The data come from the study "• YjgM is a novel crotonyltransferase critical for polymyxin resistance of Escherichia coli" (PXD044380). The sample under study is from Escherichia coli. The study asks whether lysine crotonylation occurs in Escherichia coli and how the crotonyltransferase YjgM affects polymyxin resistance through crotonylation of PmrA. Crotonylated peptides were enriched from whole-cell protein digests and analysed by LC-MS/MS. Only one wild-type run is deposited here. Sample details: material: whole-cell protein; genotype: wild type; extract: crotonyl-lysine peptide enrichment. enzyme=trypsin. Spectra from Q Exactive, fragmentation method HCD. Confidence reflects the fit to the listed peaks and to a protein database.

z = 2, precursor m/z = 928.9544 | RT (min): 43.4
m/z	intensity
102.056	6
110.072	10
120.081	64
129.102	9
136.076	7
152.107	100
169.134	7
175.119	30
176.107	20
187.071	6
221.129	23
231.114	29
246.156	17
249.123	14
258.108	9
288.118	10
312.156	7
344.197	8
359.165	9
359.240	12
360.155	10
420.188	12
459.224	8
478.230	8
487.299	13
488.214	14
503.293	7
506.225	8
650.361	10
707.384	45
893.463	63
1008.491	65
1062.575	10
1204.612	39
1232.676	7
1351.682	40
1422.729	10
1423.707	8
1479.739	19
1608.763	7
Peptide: FTEGAFK[Crotonyl]DWGYQLAR [99%]
PTMs: crotonylation on K7
Elemental formula: C88H121N21O24
Calculated mass: 1855.8893 Da
Precursor error: +2.6 ppm
Matched intensity: 74%
Bond coverage: 13 of 14
From protein: Isocitrate dehydrogenase [NADP] (icd, P08200)
Location: 236-250
Protein's organism: Escherichia coli
Precursor neutral mass: 1855.894 Da
Residues the ladder does not order: F1-T2
Peak annotations: 102.06 -> E immonium, 120.08 -> F immonium, 136.08 -> Y immonium, 175.12 -> y1, 187.07 -> int(EG), 221.13 -> a2, 231.11 -> b2-H2O, 246.16 -> y2, 249.12 -> b2, 258.11 -> int(EGA), 288.12 -> int(TEG), 312.16 -> int(K[Crotonyl]D), 344.20 -> int(FK[Crotonyl]), 359.24 -> y3, 360.16 -> b3-H2O, 459.22 -> int(FK[Crotonyl]D), 478.23 -> a5, 487.30 -> y4, 488.21 -> b5-H2O, 506.23 -> b5, 650.36 -> y5, 707.38 -> y6, 893.46 -> y7, 1008.49 -> y8, 1204.61 -> y9, 1351.68 -> y10, 1422.73 -> y11, 1479.74 -> y12